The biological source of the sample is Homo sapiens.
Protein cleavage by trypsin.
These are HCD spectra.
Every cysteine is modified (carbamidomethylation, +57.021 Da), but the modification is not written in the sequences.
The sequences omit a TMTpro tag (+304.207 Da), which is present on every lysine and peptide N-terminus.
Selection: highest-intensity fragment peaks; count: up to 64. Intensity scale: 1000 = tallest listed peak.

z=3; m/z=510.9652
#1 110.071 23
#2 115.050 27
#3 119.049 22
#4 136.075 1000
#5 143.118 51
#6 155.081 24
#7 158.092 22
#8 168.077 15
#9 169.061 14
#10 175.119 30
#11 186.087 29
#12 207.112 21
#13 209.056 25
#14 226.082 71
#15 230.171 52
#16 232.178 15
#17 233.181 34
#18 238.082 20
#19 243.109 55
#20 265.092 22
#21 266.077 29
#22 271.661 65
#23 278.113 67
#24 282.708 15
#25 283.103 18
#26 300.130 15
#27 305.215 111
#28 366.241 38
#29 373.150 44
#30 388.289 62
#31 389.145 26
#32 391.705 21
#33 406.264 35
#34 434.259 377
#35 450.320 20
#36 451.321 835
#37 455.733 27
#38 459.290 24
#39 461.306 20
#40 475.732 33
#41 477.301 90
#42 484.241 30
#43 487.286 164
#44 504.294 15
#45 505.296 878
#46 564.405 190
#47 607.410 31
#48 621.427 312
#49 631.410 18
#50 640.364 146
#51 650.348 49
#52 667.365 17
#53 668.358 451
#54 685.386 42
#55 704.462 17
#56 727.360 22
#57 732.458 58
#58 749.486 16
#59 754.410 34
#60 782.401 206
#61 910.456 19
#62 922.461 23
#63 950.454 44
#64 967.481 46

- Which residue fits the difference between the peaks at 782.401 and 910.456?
  Measured gap 128.055 versus residue mass 128.059: a match to glutamine (Q).

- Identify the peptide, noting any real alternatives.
  EAYNQGLK (secure, 99%)

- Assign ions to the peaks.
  {"Imm-Y": 136.075, "int. QG-CO": 158.092, "int. QG": 186.087, "int. NQ": 243.109, "int. YN": 278.113, "y2²⁺": 282.708, "int. NQG": 300.130, "intact tag": 305.215, "a1": 406.264, "b1": 434.259, "y1": 451.321, "a2": 477.301, "b2-H2O": 487.286, "b2": 505.296, "y2": 564.405, "y3": 621.427, "a3": 640.364, "b3-H2O": 650.348, "b3": 668.358, "y4-NH3": 732.458, "y4": 749.486, "a4": 754.410, "b4": 782.401, "b5": 910.456, "b6-NH3": 950.454, "b6": 967.481}

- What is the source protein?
  Pre-mRNA-processing factor 6 (PRPF6, O94906), residues 730 to 737.

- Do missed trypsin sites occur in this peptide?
  No missed cleavages.

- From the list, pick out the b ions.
  b1, b2, b3, b4, b5 and b6.

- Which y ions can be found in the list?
  y1, y2, y3 and y4.